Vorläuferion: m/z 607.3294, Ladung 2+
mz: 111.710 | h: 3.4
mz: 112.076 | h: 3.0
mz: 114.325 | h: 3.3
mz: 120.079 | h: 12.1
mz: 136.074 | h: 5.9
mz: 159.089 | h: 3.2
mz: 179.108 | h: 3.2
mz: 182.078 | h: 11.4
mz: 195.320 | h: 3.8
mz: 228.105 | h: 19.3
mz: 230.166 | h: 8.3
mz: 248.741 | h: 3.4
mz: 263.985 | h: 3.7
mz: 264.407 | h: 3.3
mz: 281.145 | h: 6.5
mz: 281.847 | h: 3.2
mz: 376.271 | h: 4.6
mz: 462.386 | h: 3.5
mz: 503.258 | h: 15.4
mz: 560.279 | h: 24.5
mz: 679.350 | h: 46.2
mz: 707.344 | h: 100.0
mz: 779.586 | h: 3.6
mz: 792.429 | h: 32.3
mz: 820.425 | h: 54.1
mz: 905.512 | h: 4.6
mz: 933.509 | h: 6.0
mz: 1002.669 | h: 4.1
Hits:
* [TMT6plex]-TGDGFLIVY, very high, 99%
Modifications: a TMT 6/10/11-plex tag on the N-terminus
Formula: C55[13C]4H89N10[15N]O16
Calculated monoisotopic mass: 1212.6593 Da
Matched intensity: 83%
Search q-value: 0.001
Protein match: Ras-related protein M-Ras (Mras, O08989)
Location: 84-92
Neutral mass: 1212.644 Da
Specificity: one end was not made by the enzyme
Order not shown by the fragments: T1-D3
Peak assignments:
707.344 b5
820.425 b6
679.350 a5
792.429 a6
560.279 b4
503.258 b3
120.079 immonium F
182.078 y1
230.166 intact tag
281.145 y2
933.509 b7
136.074 immonium Y
905.512 a7

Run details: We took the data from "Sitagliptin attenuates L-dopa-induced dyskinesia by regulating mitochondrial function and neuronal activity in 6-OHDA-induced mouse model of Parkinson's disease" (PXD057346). The sample was obtained from Mus musculus. The sample: run type: fraction series; material: striatum; mixed conditions: vehicle + L-dopa and sitagliptin + L-dopa; fraction: fraction 09. Digest: trypsin. Instrument: Orbitrap Exploris 240 (fragmentation by HCD).